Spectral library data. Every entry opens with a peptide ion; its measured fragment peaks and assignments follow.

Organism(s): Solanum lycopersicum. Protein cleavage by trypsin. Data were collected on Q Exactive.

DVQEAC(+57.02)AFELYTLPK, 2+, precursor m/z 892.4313
120.081  6 <immonium F> / 129.103  12 <y1-18> / 133.043  9 <immonium C(cam)> / 136.076  7 <immonium Y> / 147.113  12 <y1>
187.108  92 <a2> / 215.103  44 <b2> / 226.155  14 <y2-18> / 228.134  9 <int. VQ> / 230.114  11 <int. QE-28>
232.075  8 <int. AC(+57.02)> / 232.129  11 / 240.098  8 <int. QE-18> / 241.082  11 / 244.166  100 <y2>
258.108  47 <int. QE> / 312.118  12 / 329.145  25 <int. QEA> / 343.161  37 <b3> / 357.250  20 <y3>
360.193  7 / 381.142  8 / 385.173  8 / 390.203  6 <int. FEL> / 452.179  7
458.298  21 <y4> / 472.206  28 <b4> / 508.189  7 <int. C(+57.02)AFE> / 543.254  9 / 621.272  7
621.361  23 <y5> / 734.448  17 <y6> / 776.378  14 <y13-18^2+> / 863.491  15 <y7> / 867.368  7
1010.554  27 <y8> / 1081.595  24 <y9> / 1241.625  31 <y10> / 1312.659  29 <y11> / 1441.704  16 <y12>
Reliability: confident, 99%